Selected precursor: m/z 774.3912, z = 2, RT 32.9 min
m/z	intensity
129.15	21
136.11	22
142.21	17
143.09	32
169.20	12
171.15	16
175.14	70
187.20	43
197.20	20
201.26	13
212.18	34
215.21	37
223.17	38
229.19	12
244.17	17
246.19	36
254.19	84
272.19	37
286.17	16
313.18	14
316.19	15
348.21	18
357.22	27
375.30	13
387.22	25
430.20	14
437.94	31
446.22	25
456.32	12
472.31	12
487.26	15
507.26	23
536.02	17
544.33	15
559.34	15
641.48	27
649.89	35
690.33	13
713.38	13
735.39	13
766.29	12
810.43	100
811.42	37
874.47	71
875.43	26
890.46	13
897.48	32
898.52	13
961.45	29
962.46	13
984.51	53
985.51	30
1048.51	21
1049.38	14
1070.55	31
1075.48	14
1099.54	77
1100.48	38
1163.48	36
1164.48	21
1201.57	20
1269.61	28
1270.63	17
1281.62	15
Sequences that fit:
1. ITGIDSSPAM[Oxidation]IAEAR | almost certain, 99%
Modified residues: oxidation on M10
Chemical formula: C64H110N18O24S
Calculated mass: 1546.7661 Da
Error: +1.1 ppm
Cleavages seen: 11 of 14
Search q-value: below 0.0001
From protein: Trans-aconitate 2-methyltransferase (tam, Q8XAZ2)
Protein's organism: Escherichia coli
Precursor neutral mass: 1546.768 Da
Marked peaks: [(175.14, "y1"), (187.20, "a2"), (197.20, "b2-H2O"), (215.21, "b2"), (229.19, "y2-NH3"), (244.17, "a3"), (246.19, "y2"), (254.19, "b3-H2O"), (272.19, "b3"), (357.22, "a4 or y3-H2O"), (375.30, "y3"), (437.94, "y8 2+"), (446.22, "y4"), (472.31, "a5"), (559.34, "y5"), (874.47, "y8"), (875.43, "y8 isotope"), (961.45, "y9"), (962.46, "y9 isotope"), (1048.51, "y10"), (1049.38, "y10 isotope"), (1163.48, "y11"), (1164.48, "y11 isotope")]

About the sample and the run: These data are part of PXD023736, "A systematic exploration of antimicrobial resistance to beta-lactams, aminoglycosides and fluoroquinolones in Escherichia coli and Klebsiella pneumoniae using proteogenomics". Material from Escherichia coli was analysed. Sample details: material: cell pellet; medium: Mueller-Hinton II broth; time: overnight culture. Digestion of the proteins employed trypsin. Data were collected with HCD fragmentation on Orbitrap Fusion Lumos. Fragments were measured at unit resolution, so match them within 0.5 m/z.